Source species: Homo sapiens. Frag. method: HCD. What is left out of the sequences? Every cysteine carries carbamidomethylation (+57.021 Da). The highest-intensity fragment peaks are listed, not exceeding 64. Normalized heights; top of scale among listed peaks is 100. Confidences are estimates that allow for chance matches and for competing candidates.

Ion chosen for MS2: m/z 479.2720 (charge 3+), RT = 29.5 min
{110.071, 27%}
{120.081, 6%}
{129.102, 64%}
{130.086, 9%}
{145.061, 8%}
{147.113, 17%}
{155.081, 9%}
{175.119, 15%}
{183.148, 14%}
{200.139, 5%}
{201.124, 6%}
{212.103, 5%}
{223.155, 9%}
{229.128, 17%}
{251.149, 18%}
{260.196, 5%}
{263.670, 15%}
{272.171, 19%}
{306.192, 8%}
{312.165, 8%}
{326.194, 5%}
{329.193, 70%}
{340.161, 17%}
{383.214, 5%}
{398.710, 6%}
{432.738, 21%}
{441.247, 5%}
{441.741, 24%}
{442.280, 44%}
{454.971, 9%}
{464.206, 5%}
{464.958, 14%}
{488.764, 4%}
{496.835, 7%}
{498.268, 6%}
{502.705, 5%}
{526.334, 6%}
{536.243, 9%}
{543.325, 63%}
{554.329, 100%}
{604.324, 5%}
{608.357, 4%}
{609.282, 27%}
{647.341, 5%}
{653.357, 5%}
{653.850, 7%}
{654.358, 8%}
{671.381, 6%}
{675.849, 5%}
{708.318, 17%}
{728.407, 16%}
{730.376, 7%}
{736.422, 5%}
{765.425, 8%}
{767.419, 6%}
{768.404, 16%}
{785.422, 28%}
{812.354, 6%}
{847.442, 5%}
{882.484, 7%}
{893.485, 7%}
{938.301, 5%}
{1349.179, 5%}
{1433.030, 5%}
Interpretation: SGAKPIPGGQTIGPR
Estimated probability: 99%
Monoisotopic mass: 1434.7943 Da
Source protein: E3 SUMO-protein ligase RanBP2 (RANBP2, P49792)
Protein's organism: Homo sapiens
Measured neutral mass: 1434.794 Da
Residues the ladder does not order: S1-G2, A3-P5
Ion assignments:
b2: 145.061
int. PG: 155.081
y1: 175.119
int. AK: 200.139
int. PGG: 212.103
y2: 272.171
y3-NH3: 312.165
b7^2: 326.194
y3: 329.193
int. PGGQ: 340.161
b9^2: 383.214
y9-H2O^2: 432.738
b5: 441.247
y9^2: 441.741
y4: 442.280
b11-H2O^2: 488.764
a6: 526.334
y5: 543.325
b6: 554.329
y6-NH3: 654.358
y6: 671.381
y7: 728.407
b9: 765.425
y8-H2O: 767.419
y8-NH3: 768.404
y8: 785.422
y9: 882.484
b10: 893.485